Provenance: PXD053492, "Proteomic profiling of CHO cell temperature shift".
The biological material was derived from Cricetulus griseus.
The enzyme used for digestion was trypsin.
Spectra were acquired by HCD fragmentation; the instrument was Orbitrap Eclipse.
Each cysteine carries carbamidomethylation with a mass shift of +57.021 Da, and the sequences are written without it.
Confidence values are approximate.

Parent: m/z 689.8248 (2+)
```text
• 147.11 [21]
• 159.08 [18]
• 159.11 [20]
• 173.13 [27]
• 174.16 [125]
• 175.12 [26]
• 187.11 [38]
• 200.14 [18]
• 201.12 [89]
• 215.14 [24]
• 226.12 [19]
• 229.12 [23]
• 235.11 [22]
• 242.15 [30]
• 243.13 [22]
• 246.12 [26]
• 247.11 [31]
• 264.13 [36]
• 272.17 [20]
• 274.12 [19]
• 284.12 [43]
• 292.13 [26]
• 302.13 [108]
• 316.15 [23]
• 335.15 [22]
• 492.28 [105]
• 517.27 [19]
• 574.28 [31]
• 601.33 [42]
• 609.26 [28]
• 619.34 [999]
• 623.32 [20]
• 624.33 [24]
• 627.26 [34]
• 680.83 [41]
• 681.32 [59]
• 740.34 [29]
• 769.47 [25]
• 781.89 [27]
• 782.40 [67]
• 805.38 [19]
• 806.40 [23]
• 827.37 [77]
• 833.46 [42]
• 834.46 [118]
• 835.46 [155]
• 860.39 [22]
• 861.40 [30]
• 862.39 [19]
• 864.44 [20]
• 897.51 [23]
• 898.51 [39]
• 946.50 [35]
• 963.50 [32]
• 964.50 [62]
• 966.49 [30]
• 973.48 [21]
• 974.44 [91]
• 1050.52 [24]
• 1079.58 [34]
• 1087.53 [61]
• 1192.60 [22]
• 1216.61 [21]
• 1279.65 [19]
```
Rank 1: QYLFSLYECR
Probability: 0.90
Could also be: n/a
PTMs: only the fixed ones; Calculated mass: 1377.6387 Da; Precursor mass error: -2.7 ppm; Explained intensity: 15%; Bonds covered: 7 of 9; Taxon: Cricetulus griseus; Observed mass: 1377.635 Da; Order not fixed by the main ion series: Q1-Y2, Y7-E8
Fragment assignments:
```text
• 147.11 [21] <unknown>
• 159.08 [18] <unknown>
• 159.11 [20] <unknown>
• 173.13 [27] <unknown>
• 174.16 [125] <unknown>
• 175.12 [26] <y1+>
• 187.11 [38] <unknown>
• 200.14 [18] <unknown>
• 201.12 [89] <unknown>
• 215.14 [24] <unknown>
• 226.12 [19] <unknown>
• 229.12 [23] <unknown>
• 235.11 [22] <unknown>
• 242.15 [30] <unknown>
• 243.13 [22] <unknown>
• 246.12 [26] <unknown>
• 247.11 [31] <unknown>
• 264.13 [36] <a2+>
• 272.17 [20] <unknown>
• 274.12 [19] <b2-H2O+>
• 284.12 [43] <unknown>
• 292.13 [26] <b2+>
• 302.13 [108] <unknown>
• 316.15 [23] <unknown>
• 335.15 [22] <y2+>
• 492.28 [105] <unknown>
• 517.27 [19] <unknown>
• 574.28 [31] <unknown>
• 601.33 [42] <unknown>
• 609.26 [28] <unknown>
• 619.34 [999] <unknown>
• 623.32 [20] <unknown>
• 624.33 [24] <unknown>
• 627.26 [34] <y4+>
• 680.83 [41] <precursor-H2O++>
• 681.32 [59] <precursor-NH3++>
• 740.34 [29] <y5+>
• 769.47 [25] <unknown>
• 781.89 [27] <unknown>
• 782.40 [67] <unknown>
• 805.38 [19] <unknown>
• 806.40 [23] <unknown>
• 827.37 [77] <y6+>
• 833.46 [42] <unknown>
• 834.46 [118] <unknown>
• 835.46 [155] <unknown>
• 860.39 [22] <unknown>
• 861.40 [30] <unknown>
• 862.39 [19] <unknown>
• 864.44 [20] <unknown>
• 897.51 [23] <unknown>
• 898.51 [39] <unknown>
• 946.50 [35] <unknown>
• 963.50 [32] <unknown>
• 964.50 [62] <unknown>
• 966.49 [30] <unknown>
• 973.48 [21] <unknown>
• 974.44 [91] <y7+>
• 1050.52 [24] <unknown>
• 1079.58 [34] <unknown>
• 1087.53 [61] <y8+>
• 1192.60 [22] <unknown>
• 1216.61 [21] <unknown>
• 1279.65 [19] <unknown>
```
Probable co-eluting peptide: VSDIEPIMPFTK, 2+, precursor 688.86. Ions: y1+ 147.11, b2+ 187.11, b3+ 302.13, y4+ 492.28, y5+ 623.32, y7+ 833.46